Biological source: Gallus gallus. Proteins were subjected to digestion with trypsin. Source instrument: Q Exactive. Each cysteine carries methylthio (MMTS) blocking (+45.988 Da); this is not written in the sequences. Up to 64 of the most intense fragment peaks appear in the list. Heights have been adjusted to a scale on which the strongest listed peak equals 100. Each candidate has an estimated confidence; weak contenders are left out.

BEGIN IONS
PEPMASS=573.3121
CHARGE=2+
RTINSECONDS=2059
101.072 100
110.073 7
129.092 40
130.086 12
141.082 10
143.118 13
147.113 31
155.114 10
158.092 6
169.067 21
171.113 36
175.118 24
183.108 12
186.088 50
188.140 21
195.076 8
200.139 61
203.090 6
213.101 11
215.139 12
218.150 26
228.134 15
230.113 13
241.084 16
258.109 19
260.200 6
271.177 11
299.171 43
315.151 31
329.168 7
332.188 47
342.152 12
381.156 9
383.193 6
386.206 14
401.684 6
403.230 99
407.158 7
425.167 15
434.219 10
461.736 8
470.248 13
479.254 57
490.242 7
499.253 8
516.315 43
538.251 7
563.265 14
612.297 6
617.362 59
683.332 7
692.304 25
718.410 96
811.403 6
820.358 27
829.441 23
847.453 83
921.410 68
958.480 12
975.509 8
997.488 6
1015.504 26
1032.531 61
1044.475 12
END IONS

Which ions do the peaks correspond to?
101.072 → imm. Q
130.086 → y1-NH3
143.118 → a2
147.113 → y1
158.092 → internal-GQ-CO
171.113 → b2
186.088 → internal-GQ
200.139 → y2-H2O
215.139 → internal-TI
218.150 → y2
230.113 → internal-QE-CO
258.109 → internal-QE
271.177 → a3
299.171 → b3
386.206 → y4-NH3
403.230 → y4
479.254 → y9-H2O++
516.315 → y5
612.297 → b6-H2O
617.362 → y6
718.410 → y7
829.441 → y8-H2O
847.453 → y8
958.480 → y9-NH3
975.509 → y9
1015.504 → y10-NH3
1032.531 → y10

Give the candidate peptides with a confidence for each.
LGQETTIANAK - confident